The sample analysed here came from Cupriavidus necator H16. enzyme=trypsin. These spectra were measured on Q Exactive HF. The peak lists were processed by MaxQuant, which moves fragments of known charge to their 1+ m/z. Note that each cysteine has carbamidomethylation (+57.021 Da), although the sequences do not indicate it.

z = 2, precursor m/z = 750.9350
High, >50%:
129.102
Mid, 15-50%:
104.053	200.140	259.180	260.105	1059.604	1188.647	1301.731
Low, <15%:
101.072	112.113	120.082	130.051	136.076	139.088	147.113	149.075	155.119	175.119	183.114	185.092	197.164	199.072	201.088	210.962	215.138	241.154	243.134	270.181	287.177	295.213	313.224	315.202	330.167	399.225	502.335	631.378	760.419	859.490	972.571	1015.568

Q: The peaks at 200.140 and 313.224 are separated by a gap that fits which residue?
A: The gap amounts to 113.084; the matching residue is leucine or isoleucine (L/I) at residue mass 113.084.

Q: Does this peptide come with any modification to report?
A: No modification to report.

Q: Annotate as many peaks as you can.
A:
m/z 1301.731: y11
m/z 200.140: b2
m/z 1188.647: y10
m/z 1059.604: y9
m/z 859.490: y7
m/z 760.419: y6
m/z 295.213: b3-H2O
m/z 313.224: b3
m/z 175.119: y1
m/z 502.335: y4
m/z 631.378: y5
m/z 972.571: y8
m/z 330.167: internal LES
m/z 183.114: b2-NH3

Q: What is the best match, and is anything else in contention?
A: AKLESLVEELITR, very strong

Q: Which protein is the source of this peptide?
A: Chaperone protein DnaK (dnaK, Q0K757), residues 304 to 316.

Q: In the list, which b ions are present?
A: b2 and b3.

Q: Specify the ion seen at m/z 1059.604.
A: Ion: y9. m/z: 1059.604. Corresponds to the last 9 residues (SLVEELITR), charge 1+.